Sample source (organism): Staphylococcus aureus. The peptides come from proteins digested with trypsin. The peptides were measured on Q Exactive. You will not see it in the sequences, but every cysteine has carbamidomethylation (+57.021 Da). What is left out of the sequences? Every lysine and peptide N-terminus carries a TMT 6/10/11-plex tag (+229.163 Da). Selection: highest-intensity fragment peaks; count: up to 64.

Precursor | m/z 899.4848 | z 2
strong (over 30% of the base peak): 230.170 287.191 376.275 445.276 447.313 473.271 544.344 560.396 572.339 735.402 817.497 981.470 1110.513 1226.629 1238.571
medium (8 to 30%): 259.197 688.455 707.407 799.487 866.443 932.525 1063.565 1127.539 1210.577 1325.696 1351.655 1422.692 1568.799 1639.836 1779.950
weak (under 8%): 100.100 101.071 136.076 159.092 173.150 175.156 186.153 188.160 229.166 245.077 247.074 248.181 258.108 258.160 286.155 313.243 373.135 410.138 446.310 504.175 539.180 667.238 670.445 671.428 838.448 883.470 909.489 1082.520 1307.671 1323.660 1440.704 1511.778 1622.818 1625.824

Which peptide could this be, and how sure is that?
GWVYMDEQIAK
Estimated probability: 99%
Other possibilities: none

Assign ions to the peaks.
473.271 = b2 | 230.170 = tag ion | 572.339 = b3 | 447.313 = y2 | 981.470 = b6 | 376.275 = y1 | 735.402 = b4 | 817.497 = y5 | 445.276 = a2 | 287.191 = b1 | 1238.571 = b8 | 1226.629 = y8 | 560.396 = y3 | 544.344 = a3 | 1110.513 = b7 | 932.525 = y6 | 1063.565 = y7 | 866.443 = b5 | 688.455 = y4 | 1351.655 = b9 | 1325.696 = y9 | 707.407 = a4 | 1210.577 = a8 | 1422.692 = b10 | 799.487 = y5-H2O | 259.197 = a1 | 671.428 = y4-NH3 | 1082.520 = a7 | 838.448 = a5 | 1511.778 = y10 | 373.135 = internal DEQ | 1323.660 = a9 | 504.175 = internal MDEQ | 410.138 = internal YMD | 245.077 = internal DE | 136.076 = imm Y | 258.160 = internal WV-CO | 159.092 = imm W | 670.445 = y4-H2O | 539.180 = internal YMDE | 101.071 = imm Q | 286.155 = internal WV | 247.074 = internal MD | 258.108 = internal EQ

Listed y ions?
y1, y2, y3, y4, y5, y6, y7, y8, y9 and y10.

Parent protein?
Protein DltD (dltD, A0A6G4N437), residues 366 to 376 (other genes whose proteins hold it: 2).